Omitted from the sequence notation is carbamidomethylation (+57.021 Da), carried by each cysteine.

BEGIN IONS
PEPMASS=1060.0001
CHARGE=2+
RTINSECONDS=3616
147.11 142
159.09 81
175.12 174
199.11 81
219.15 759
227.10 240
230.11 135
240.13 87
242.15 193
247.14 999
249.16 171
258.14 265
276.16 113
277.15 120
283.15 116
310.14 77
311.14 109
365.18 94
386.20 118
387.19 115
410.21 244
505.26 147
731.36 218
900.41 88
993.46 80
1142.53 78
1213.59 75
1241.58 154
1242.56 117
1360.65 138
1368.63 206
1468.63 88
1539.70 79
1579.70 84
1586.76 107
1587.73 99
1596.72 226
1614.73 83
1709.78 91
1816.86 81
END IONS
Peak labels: 147.11 is y1 | 199.11 is internal-PE-CO | 219.15 is a2 | 227.10 is internal-PE | 230.11 is internal-TQ | 247.14 is b2 | 249.16 is internal-YL-CO | 258.14 is y2-H2O | 276.16 is y2 | 277.15 is internal-YL | 283.15 is internal-FY-CO | 311.14 is internal-FY | 386.20 is y3-H2O | 387.19 is y3-NH3 | 410.21 is b3 | 505.26 is y4 | 731.36 is y6 | 1142.53 is y9 | 1213.59 is a11 | 1241.58 is b11 | 1368.63 is y11 | 1539.70 is y13 | 1579.70 is y14-NH3 | 1586.76 is a14 | 1596.72 is y14 | 1614.73 is b14 | 1709.78 is y15
Peptide candidates: {"VFYLGGNPEIEFPETQEK, carrying a sodium ion in place of a proton (+21.982 Da) at an undetermined site": "good"}
Measured neutral mass: 2117.986 Da

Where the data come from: The peptides result from digestion with trypsin. Fragmentation: HCD.